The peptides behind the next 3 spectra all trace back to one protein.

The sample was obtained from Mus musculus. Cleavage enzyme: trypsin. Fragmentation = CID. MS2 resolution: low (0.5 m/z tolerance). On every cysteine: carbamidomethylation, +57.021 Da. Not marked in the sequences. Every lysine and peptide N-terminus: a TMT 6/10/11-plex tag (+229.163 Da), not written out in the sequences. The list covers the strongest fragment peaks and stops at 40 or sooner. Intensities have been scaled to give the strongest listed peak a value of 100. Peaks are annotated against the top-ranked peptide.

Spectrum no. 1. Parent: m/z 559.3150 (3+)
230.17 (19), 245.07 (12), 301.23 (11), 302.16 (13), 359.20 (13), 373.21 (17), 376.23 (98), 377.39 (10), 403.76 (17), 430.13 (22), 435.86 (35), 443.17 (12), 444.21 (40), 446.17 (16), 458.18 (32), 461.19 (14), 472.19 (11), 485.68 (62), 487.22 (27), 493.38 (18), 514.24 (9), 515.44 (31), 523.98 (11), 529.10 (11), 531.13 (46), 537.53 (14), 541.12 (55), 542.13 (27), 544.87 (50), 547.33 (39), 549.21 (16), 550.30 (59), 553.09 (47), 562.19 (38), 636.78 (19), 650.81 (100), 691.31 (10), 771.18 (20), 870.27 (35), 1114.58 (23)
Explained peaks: 376.23 = y1 | 562.19 = y2 | 691.31 = y3 | 403.76 = y4^2+ | 771.18 = b5 | 870.27 = b6 | 435.86 = b6^2+ | 493.38 = b7^2+ | 1114.58 = b8 | 650.81 = b9^2+ | 359.20 = y1-NH3 | 553.09 = p-H2O^3+ | 377.39 = y1 iso1
Top hit: ILEDAVDEWK
Reliability: firm
Not ruled out: none

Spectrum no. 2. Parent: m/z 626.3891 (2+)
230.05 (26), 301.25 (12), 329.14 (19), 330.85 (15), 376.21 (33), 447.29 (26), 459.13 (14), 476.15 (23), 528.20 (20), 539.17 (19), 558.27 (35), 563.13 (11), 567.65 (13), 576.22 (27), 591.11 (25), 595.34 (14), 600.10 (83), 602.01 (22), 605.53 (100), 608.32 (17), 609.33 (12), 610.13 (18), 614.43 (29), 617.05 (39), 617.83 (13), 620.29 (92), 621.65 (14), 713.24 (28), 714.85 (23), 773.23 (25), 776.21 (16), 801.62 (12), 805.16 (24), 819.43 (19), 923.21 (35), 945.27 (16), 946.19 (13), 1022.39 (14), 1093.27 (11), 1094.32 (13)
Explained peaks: 376.21 = y1 | 447.29 = y2 | 576.22 = y3 | 776.21 = y5 | 923.21 = y6 | 329.14 = b1 | 476.15 = b2 | 563.13 = b3 | 805.16 = b5 | 558.27 = y3-H2O | 301.25 = a1 | 617.05 = p-H2O^2+
Top hit: VFSLEAK
Reliability: firm
Not ruled out: none

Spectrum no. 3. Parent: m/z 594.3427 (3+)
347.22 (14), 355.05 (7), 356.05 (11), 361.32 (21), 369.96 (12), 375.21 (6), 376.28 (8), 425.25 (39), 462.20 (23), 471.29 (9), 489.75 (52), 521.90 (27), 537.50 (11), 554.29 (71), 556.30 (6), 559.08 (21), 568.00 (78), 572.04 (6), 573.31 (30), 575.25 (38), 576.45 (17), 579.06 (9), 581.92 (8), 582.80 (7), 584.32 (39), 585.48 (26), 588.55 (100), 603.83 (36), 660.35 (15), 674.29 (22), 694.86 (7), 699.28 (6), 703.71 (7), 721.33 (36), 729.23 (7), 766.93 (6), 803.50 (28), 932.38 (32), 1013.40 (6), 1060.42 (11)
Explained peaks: 375.21 = y3 | 462.20 = y4 | 575.25 = y5 | 674.29 = y6 | 803.50 = y7 | 932.38 = y8 | 1060.42 = y9 | 471.29 = b2 | 584.32 = b3 | 721.33 = b4 | 361.32 = b4^2+ | 425.25 = b5^2+ | 489.75 = b6^2+ | 554.29 = b7^2+ | 603.83 = b8^2+ | 660.35 = b9^2+ | 703.71 = b10^2+ | 521.90 = y9-H2O^2+ | 694.86 = b10-H2O^2+ | 556.30 = a3 | 588.55 = p-H2O^3+
Top hit: IQIHQEEVLSSLR
Reliability: firm
Not ruled out: none

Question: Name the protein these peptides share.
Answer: Nesprin-1 (Syne1, Q6ZWR6).